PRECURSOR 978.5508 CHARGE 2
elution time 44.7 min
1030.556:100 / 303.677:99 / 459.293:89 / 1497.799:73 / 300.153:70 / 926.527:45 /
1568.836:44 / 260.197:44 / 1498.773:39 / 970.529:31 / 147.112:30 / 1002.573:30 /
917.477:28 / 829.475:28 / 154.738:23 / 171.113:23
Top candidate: none found

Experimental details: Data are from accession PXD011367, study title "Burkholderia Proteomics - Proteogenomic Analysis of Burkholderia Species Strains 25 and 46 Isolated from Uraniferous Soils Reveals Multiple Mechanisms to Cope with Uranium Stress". Biological source: Burkholderia sp. H5.7(2011). Conditions of this sample: strain: SRS-46; genome: SAMN08567954; material: cells; treatment: untreated (no uranium); dose: 0 µM uranium; time: 1 day; medium: 4 M medium with 0.04% yeast extract. Enzymatic digestion was performed using trypsin. The instrument was Q Exactive.